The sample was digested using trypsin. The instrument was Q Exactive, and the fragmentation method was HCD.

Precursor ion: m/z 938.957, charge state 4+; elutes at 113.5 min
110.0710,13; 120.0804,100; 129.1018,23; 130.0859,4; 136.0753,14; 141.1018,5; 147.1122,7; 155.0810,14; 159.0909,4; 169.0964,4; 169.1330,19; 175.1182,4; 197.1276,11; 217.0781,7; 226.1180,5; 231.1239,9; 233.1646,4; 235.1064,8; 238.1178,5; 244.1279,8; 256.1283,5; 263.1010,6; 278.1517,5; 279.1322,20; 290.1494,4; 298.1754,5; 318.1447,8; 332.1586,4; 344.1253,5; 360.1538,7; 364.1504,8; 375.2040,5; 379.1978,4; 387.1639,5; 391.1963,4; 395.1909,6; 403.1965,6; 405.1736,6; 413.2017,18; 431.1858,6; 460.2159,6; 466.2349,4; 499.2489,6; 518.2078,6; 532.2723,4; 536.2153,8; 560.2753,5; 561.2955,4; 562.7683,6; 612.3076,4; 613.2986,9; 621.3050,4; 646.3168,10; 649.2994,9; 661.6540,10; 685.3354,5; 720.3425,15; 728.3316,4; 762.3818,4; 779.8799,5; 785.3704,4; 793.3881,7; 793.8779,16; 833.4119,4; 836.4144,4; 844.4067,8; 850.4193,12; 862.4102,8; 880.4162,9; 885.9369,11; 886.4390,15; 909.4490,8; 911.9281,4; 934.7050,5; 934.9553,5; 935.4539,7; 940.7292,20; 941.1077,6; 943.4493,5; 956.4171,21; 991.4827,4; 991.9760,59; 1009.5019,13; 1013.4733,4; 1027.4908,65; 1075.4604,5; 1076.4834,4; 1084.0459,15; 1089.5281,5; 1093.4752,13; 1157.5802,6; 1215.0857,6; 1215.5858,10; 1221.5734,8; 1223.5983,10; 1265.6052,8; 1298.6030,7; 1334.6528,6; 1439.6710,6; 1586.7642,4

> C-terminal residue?
Lysine (K)

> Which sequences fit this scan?
KDPSAFFSFPVTDFIAPGYSMIIKHPMDFSTMK
Confidence in the match: near certain

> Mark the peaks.
mz,ion
110.0710,immonium H
120.0804,immonium F
129.1018,y1-H2O+
130.0859,y1-NH3+
136.0753,immonium Y
141.1018,AP-CO internal
147.1122,y1+
155.0810,PG internal
169.0964,AP internal
169.1330,PV-CO internal
197.1276,PV internal
226.1180,b2-H2O+
235.1064,FS internal
238.1178,PSA-H2O internal
244.1279,b2+
256.1283,PSA internal
263.1010,DF internal
278.1517,y2+
298.1754,PVT internal
318.1447,PGY internal
332.1586,SFP internal
344.1253,PMD internal
364.1504,TDF internal
379.1978,y3+
403.1965,PSAF internal
405.1736,PGYS internal
413.2017,PVTD internal
466.2349,y4+
499.2489,b5+
536.2153,PGYSM internal
562.7683,b10++
612.3076,b11++
613.2986,y5+
646.3168,b6+
649.2994,PGYSMI internal
661.6540,y17+++
685.3354,y18+++
720.3425,b13++
728.3316,y6+
785.3704,b14-NH3++
793.3881,b7+
793.8779,b14++
833.4119,y14++
850.4193,b15++
862.4102,b8-H2O+
880.4162,b8+
885.9369,b16++
886.4390,b16++ M+1
909.4490,y24+++
934.7050,precursor-NH3++++
934.9553,precursor-NH3++++ M+1
943.4493,y16++
956.4171,y8+
991.9760,y17++
1027.4908,b9+
1075.4604,y9-H2O+
1084.0459,y19++
1093.4752,y9+
1157.5802,y20++
1215.0857,y21++
1215.5858,y21++ M+1
1221.5734,y10+
1223.5983,b11+
1265.6052,y22++
1334.6528,y11+
1439.6710,b13+